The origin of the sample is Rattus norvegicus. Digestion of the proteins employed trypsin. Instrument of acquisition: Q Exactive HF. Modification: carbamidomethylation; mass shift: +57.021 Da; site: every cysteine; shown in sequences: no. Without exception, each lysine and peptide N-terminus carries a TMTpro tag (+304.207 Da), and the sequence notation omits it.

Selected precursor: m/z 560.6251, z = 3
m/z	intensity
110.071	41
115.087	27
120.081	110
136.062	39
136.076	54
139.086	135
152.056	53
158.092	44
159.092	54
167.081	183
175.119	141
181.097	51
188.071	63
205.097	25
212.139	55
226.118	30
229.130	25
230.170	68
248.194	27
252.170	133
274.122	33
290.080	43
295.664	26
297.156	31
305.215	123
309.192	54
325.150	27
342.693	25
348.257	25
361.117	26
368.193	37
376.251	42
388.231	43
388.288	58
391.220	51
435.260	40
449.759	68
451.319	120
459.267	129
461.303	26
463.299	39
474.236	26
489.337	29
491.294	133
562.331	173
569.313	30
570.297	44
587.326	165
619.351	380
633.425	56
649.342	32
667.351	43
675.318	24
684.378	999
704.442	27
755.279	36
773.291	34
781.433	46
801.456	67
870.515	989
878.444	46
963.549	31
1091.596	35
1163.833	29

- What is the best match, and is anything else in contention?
  WAGLS(ph)PPQAAAAR [very high]

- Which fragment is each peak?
  158.092  y1-NH3
159.092  Imm-W
175.119  y1
226.118  int PQ
229.130  y2-NH3
297.156  int PQA
305.215  whole tag
342.693  y7++
368.193  int PQAA
388.231  y4
391.220  y8++
459.267  y5
463.299  a1
491.294  b1
562.331  b2
570.297  y6-NH3
587.326  y6
619.351  b3
667.351  y7-NH3
684.378  y7
781.433  y8
801.456  b5-H3PO4
1091.596  y12-H3PO4

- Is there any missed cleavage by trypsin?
  There are none.

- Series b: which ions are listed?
  b1, b2 and b3.

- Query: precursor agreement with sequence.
  theoretical_mz=560.6245; error=+1.1 ppm.